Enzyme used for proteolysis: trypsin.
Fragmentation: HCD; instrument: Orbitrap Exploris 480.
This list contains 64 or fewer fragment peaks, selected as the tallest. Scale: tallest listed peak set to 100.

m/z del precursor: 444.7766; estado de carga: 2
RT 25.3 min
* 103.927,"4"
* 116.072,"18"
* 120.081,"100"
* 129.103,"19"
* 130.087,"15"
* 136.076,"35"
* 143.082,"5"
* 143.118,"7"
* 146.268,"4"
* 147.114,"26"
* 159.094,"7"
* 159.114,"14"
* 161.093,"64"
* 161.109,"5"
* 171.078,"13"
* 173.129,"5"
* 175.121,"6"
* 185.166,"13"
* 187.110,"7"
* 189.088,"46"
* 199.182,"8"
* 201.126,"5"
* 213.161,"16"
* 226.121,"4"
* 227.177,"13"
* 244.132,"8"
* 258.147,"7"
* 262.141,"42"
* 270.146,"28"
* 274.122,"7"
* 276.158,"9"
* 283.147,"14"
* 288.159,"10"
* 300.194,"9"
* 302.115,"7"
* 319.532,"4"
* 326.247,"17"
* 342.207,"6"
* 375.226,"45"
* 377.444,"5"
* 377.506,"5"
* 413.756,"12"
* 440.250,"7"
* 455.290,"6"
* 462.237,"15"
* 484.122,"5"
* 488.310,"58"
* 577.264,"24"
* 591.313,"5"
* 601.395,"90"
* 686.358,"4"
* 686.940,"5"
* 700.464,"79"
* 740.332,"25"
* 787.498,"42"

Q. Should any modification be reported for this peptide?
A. None.

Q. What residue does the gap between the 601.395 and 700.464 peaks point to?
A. Gap of 99.069 observed, consistent with residue mass 99.068 for valine (V).

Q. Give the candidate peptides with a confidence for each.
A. TSVLLLDK (0.99)

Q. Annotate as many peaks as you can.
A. y1-H2O (129.103); y1-NH3 (130.087); y1 (147.114); int. SV-CO (159.114); a2 (161.093); b2-H2O (171.078); int. VL-CO (185.166); int. SV (187.110); b2 (189.088); int. LL-CO (199.182); int. VL (213.161); int. LL (227.177); y2-H2O (244.132); y2 (262.141); b3-H2O (270.146); b3 (288.159); int. SVL (300.194); int. VLL (326.247); int. LLD (342.207); y3 (375.226); int. LLLD (455.290); y4 (488.310); y5 (601.395); y6 (700.464); y7 (787.498)